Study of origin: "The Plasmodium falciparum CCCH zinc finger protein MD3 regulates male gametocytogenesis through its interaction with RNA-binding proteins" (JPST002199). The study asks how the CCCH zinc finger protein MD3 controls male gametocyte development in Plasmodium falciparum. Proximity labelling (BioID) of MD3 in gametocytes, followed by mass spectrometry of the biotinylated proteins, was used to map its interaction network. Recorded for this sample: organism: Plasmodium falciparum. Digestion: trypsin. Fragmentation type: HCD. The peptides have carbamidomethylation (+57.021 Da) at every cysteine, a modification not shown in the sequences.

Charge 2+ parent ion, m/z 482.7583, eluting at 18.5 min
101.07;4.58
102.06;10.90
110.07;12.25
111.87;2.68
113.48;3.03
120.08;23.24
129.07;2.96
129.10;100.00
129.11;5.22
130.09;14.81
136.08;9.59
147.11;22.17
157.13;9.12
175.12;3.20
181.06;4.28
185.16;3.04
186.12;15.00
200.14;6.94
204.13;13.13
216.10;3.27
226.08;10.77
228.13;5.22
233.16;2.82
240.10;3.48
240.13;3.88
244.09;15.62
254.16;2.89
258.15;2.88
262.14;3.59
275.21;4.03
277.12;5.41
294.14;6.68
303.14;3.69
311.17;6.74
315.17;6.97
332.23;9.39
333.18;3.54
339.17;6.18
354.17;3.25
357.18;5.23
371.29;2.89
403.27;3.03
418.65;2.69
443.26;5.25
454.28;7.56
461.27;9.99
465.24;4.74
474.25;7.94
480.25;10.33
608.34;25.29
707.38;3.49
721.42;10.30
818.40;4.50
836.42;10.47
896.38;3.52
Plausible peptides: unknown